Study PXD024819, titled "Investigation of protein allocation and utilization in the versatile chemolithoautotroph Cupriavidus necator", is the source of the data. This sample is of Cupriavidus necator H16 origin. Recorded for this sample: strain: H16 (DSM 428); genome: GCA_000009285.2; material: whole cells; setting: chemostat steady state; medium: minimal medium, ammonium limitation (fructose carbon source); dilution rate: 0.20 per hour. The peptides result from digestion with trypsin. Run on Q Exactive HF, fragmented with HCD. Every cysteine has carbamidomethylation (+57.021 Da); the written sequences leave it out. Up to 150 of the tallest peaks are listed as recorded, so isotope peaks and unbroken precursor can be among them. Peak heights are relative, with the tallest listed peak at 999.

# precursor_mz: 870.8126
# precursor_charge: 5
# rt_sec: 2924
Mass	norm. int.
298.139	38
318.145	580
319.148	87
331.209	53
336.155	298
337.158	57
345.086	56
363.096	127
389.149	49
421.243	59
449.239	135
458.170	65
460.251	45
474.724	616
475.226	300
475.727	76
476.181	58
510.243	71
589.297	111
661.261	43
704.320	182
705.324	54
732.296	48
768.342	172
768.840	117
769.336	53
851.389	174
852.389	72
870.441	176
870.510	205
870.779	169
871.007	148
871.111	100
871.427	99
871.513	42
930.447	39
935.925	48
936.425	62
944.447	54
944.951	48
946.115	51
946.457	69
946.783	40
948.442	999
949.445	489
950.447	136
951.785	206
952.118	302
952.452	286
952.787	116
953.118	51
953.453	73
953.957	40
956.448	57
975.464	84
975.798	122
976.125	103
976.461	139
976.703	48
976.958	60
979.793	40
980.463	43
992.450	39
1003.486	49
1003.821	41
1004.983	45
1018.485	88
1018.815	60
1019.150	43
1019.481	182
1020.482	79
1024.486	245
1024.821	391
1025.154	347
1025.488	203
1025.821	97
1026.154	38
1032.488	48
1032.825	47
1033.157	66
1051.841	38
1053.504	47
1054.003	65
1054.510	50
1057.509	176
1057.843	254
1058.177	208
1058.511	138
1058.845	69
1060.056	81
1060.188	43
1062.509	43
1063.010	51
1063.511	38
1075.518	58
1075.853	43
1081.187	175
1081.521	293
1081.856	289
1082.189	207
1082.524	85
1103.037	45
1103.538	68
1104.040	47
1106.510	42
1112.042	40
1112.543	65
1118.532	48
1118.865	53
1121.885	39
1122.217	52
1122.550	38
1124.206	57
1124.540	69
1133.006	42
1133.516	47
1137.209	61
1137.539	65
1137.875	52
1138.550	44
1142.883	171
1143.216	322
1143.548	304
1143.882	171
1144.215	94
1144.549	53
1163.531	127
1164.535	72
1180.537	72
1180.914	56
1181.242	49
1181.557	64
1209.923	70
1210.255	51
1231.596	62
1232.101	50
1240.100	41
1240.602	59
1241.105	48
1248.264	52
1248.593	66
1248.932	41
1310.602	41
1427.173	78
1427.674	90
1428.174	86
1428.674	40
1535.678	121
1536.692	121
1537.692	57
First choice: STFLCDSLGQAVFAPHIQIHEQPHTPGAM[Oxidation]GSAPFDEEGVR (confident, 99%)
PTMs: oxidation on M29
Theoretical neutral mass: 4349.0270 Da
Precursor mass error: -0.1 ppm
Share of listed intensity explained: 72%
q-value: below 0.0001
Protein match: Metalloprotease PmbA (pmbA, Q0K887)
Taxon: Cupriavidus necator
Neutral mass: 4349.027 Da
Ion assignments: 948.442 is y8; 474.724 is y8(2+); 318.145 is b3-18; 949.445 is y8 isotope; 1024.821 is y28(3+) isotope; 1025.154 is y28(3+) 2nd isotope; 1143.216 is y32(3+) isotope; 1143.548 is y32(3+) 2nd isotope; 952.118 is y26(3+) isotope; 475.226 is y8(2+) isotope; 336.155 is b3; 1081.521 is y30(3+) isotope; 1081.856 is y30(3+) 2nd isotope; 952.452 is y26(3+) 2nd isotope; 1057.843 is y29(3+) isotope; 1024.486 is y28(3+); 1058.177 is y29(3+) 2nd isotope; 1082.189 is y30(3+) 3rd isotope; 951.785 is y26(3+); 1025.488 is y28(3+) 3rd isotope; 1019.481 is y9; 704.320 is y6; 1057.509 is y29(3+); 1081.187 is y30(3+); 851.389 is y7; 768.342 is y15(2+); 1142.883 is y32(3+); 1143.882 is y32(3+) 3rd isotope; 976.461 is y27(3+) 3rd isotope; 1058.511 is y29(3+) 3rd isotope; 950.447 is y8 2nd isotope; 449.239 is b4; 363.096 is internal CDS; 1163.531 is y11; 975.798 is y27(3+) isotope; 1536.692 is y15 isotope; 1535.678 is y15; 768.840 is y15(2+) isotope; 952.787 is y26(3+) 3rd isotope; 589.297 is y5; 976.125 is y27(3+) 2nd isotope; 1427.674 is y26(2+) isotope; 319.148 is b3-18 isotope; 1428.174 is y26(2+) 2nd isotope; 975.464 is y27(3+); 1020.482 is y9 isotope; 1427.173 is y26(2+); 475.727 is y8(2+) 2nd isotope; 852.389 is y7 isotope; 1180.537 is b11; 1164.535 is y11 isotope; 510.243 is y9(2+); 1103.538 is b20-17(2+); 936.425 is y18(2+) isotope; 1231.596 is b22-18(2+); 421.243 is a4; 476.181 is internal LCDS; 1537.692 is y15 2nd isotope; 337.158 is b3 isotope; 345.086 is internal CDS-18; 705.324 is y6 isotope; 769.336 is y15(2+) 2nd isotope; 331.209 is y3; 1232.101 is b22-18(2+) isotope; 389.149 is internal LCD; 935.925 is y18(2+); 1104.040 is b20-17(2+) isotope; 1133.516 is y21(2+) isotope; 460.251 is y4; 1106.510 is y10; 1133.006 is y21(2+); 1428.674 is y26(2+) 3rd isotope